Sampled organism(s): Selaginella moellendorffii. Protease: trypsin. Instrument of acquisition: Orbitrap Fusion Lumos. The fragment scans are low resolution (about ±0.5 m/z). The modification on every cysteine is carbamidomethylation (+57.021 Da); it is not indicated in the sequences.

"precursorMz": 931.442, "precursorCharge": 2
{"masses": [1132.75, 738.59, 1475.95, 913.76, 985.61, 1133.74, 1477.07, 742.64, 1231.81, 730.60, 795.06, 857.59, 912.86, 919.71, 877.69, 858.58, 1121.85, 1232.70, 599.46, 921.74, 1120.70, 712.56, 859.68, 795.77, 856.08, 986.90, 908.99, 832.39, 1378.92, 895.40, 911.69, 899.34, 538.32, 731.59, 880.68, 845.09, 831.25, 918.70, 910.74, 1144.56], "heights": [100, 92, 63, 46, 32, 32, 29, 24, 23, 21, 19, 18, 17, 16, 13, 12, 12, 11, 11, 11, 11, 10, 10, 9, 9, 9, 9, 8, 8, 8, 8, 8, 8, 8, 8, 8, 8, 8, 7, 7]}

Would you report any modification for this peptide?
No.

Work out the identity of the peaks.
y(4) = 538.32, y(6) = 742.64, y(7) = 857.59, y(8) = 985.61, y(9) = 1132.75, y(10) = 1231.81, y(11) = 1378.92, y(12) = 1475.95, y(12) 2+ = 738.59, y(13) 2+ = 795.06, b(7) = 730.60, b(8) = 877.69, b(10) = 1120.70, b(7)-H2O = 712.56, b(7) iso1 = 731.59, y(7) iso1 = 858.58, y(9) iso1 = 1133.74, y(10) iso1 = 1232.70, y(12) iso1 = 1477.07

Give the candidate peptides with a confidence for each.
TGDLPFVFQDGFSFER
Confidence: 99%

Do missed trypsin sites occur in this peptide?
No.

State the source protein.
Glutamate--cysteine ligase (SELMODRAFT_83292, D8R0Y2), residues 254 to 269 (not unique: other genes encoding it, 1).

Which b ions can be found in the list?
b7, b8 and b10.

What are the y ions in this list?
y4, y6, y7, y8, y9, y10, y11, y12 and y13.